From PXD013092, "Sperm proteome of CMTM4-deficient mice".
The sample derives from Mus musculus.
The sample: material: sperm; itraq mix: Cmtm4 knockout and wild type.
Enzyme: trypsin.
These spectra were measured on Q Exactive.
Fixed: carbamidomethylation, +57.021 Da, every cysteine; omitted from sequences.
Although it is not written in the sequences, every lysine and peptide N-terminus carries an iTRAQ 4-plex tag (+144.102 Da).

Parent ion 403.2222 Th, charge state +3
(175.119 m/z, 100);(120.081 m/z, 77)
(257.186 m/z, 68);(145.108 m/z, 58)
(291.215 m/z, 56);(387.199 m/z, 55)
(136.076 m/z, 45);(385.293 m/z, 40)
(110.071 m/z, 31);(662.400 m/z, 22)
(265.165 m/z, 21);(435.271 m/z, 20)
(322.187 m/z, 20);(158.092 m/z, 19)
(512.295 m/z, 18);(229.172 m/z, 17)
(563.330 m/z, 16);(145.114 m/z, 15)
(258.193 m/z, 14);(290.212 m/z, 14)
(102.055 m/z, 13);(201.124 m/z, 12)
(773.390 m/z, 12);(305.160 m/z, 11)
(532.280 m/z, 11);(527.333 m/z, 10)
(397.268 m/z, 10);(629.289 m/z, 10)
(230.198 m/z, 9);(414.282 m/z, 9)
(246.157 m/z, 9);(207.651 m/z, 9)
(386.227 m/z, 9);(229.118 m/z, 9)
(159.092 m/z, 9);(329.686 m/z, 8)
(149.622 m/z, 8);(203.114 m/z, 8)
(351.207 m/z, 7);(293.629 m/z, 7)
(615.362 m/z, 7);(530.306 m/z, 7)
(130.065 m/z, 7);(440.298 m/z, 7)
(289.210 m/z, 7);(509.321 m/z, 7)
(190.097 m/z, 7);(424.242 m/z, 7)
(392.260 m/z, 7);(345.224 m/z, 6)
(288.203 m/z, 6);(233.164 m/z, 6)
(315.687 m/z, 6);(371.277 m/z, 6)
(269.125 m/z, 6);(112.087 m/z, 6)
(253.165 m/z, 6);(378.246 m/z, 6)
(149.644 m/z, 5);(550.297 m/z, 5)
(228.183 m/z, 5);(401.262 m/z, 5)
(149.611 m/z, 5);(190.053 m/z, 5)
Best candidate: LRDEDLFR - 0.99
Mods: only the fixed ones | Monoisotopic mass: 1206.6479 Da | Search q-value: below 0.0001 | From protein: Testis-expressed protein 30 (Tex30, Q3TUU5) | Protein positions: 143-150 | Organism: Mus musculus | Observed mass: 1206.645 Da | Order taken from the database: none
What each peak is: immonium E = 102.055 | immonium R-NH3 = 112.087 | immonium F = 120.081 | whole tag = 145.108 | y1-NH3 = 158.092 | y1 = 175.119 | b2^2+ = 207.651 | a1 = 230.198 | b1 = 258.193 | b3^2+ = 265.165 | y2-NH3 = 305.160 | y2 = 322.187 | b4^2+ = 329.686 | b5^2+ = 387.199 | b2-NH3 = 397.268 | y3 = 435.271 | b3-NH3 = 512.295 | y4 = 550.297 | b5 = 773.390